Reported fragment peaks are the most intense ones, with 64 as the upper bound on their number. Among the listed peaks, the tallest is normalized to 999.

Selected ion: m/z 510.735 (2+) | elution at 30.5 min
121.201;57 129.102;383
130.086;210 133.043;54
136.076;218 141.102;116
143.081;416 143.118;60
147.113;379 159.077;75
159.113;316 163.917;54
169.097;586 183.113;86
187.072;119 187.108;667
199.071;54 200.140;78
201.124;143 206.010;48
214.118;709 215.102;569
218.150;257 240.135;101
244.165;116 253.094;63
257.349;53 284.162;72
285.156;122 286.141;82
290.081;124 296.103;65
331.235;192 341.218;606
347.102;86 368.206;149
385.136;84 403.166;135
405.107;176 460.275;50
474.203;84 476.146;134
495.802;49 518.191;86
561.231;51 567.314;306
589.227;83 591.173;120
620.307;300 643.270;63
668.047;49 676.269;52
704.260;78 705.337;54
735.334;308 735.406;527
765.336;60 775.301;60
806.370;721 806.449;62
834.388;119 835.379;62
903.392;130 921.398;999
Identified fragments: 147.11 (y1); 218.15 (y2); 331.24 (y3); 460.28 (y4); 620.31 (y5); 735.33 (y6); 806.37 (y7); 921.40 (y8); 215.10 (b2); 286.14 (b3); 129.10 (y1-H2O); 130.09 (y1-NH3); 200.14 (y2-H2O); 201.12 (y2-NH3); 903.39 (y8-H2O); 187.11 (a2); 159.08 (DA-CO internal); 187.07 (DA internal); 290.08 (C[+57.0215]E internal); 347.10 (ADC[+57.0215] internal); 403.17 (C[+57.0215]EL internal); 405.11 (DC[+57.0215]E internal); 474.20 (C[+57.0215]ELA internal); 476.15 (ADC[+57.0215]E internal); 518.19 (DC[+57.0215]EL internal); 133.04 (imm C(cam))
Top candidate: VDADC[+57.0215]ELAK
Posterior probability: 99%
Runners-up: n/a
Modifications: carbamidomethylation on C5; Calculated monoisotopic mass: 1019.4594 Da; Matched intensity: 52%; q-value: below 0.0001; Measured neutral mass: 1019.455 Da; Order taken from the database: none

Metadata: Protease for the digest: trypsin. Spectra from Orbitrap Exploris 480, fragmentation method HCD.